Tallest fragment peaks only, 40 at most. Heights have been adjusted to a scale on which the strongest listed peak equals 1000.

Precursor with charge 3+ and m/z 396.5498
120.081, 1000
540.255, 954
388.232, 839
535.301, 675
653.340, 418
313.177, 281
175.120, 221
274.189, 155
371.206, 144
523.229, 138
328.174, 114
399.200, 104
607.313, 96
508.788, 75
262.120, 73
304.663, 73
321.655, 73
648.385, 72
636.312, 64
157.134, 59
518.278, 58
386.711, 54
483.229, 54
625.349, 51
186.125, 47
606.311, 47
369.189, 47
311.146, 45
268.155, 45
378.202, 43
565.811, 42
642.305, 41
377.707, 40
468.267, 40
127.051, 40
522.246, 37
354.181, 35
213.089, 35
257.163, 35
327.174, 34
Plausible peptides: {"GNRPDLFNVR": "99%"}
Molecular formula: C51H82N18O15
Calculated mass: 1186.6207 Da
Share of listed intensity explained: 83%
Source protein: Hydantoin utilization protein A (DEACI_1481, A0A8S0W2N5)
Protein positions: 92-101
Organism: Acididesulfobacillus acetoxydans
Order taken from the database: P4-D5
Assignments: {"imm. F": 120.081, "b(5)": 540.255, "y(3)": 388.232, "y(4)": 535.301, "b(6)": 653.340, "y(1)": 175.120, "y(2)": 274.189, "y(3)-NH3": 371.206, "b(5)-NH3": 523.229, "b(3)": 328.174, "y(8) 2+": 508.788, "b(5)-NH3 2+": 262.120, "y(5)": 648.385, "b(6)-NH3": 636.312, "y(4)-NH3": 518.278, "a(6)": 625.349, "RPD internal": 369.189, "b(3)-NH3": 311.146, "y(4) 2+": 268.155, "y(9) 2+": 565.811, "b(5)-H2O": 522.246, "PD internal": 213.089, "y(2)-NH3": 257.163, "b(6) 2+": 327.174}

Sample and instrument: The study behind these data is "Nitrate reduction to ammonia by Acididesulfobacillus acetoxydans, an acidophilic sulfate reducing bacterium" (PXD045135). Species: Acididesulfobacillus acetoxydans. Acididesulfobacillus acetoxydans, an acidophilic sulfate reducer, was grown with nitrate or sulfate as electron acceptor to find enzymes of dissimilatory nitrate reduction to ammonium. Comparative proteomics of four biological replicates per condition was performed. Protein digestion was performed with trypsin. Mass spectrometer: Orbitrap Exploris 480. Fragmentation method: HCD.